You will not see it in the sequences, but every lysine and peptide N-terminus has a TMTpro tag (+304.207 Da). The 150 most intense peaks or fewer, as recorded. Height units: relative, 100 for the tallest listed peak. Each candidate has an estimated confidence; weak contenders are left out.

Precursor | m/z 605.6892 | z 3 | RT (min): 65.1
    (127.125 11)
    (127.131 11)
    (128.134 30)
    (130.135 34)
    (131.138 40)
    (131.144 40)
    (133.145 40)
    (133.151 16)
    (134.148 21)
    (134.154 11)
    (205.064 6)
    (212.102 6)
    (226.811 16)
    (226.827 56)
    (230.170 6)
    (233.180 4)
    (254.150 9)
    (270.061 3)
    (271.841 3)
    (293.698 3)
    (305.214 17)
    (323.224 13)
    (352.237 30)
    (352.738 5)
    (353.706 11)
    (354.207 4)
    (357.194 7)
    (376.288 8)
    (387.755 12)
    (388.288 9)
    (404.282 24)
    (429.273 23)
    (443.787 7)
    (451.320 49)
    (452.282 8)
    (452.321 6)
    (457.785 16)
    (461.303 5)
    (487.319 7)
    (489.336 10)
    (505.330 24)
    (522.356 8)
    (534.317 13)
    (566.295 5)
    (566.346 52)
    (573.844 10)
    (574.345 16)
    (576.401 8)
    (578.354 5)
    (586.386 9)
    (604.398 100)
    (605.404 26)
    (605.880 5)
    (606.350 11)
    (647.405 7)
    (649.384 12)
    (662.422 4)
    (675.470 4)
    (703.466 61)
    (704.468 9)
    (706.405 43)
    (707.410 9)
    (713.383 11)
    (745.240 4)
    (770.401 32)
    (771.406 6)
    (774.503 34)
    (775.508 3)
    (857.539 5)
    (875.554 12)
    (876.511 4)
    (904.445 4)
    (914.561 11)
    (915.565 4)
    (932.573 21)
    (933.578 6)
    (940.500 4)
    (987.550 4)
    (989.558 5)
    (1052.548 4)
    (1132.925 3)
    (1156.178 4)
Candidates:
  VTVVATGIGM(ox)DK	0.99
Mods: oxidation on M10; Molecular formula: C67[13C]14H141N15[15N]4O24S; Error: -0.6 ppm; Matched intensity: 61%; Cleavages seen: 10 of 11; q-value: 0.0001; Order not fixed by the main ion series: none
Peaks accounted for: {"127.13": "tag reporter", "127.13": "tag reporter", "128.13": "tag reporter", "130.14": "tag reporter", "131.14": "tag reporter", "131.14": "tag reporter", "133.15": "tag reporter", "133.15": "tag reporter", "134.15": "tag reporter", "134.15": "tag reporter", "205.06": "internal GM(ox)", "305.21": "intact tag", "357.19": "y3++", "376.29": "a1+", "404.28": "b1+", "451.32": "y1+", "452.32": "y1+ M+1", "487.32": "b2-H2O+", "505.33": "b2+", "566.35": "y2+", "576.40": "a3+", "586.39": "b3-H2O+", "649.38": "y3-CH4SO+", "675.47": "a4+", "703.47": "b4+", "704.47": "b4+ M+1", "706.41": "y4-CH4SO+", "707.41": "y4-CH4SO+ M+1", "713.38": "y3+", "770.40": "y4+", "771.41": "y4+ M+1", "774.50": "b5+", "775.51": "b5+ M+1", "857.54": "b6-H2O+", "875.55": "b6+", "876.51": "y6-CH4SO+", "914.56": "b7-H2O+", "915.57": "b7-H2O+ M+1", "932.57": "b7+", "933.58": "b7+ M+1", "940.50": "y6+"}

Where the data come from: enzyme=trypsin. Recorded on Orbitrap Fusion Lumos.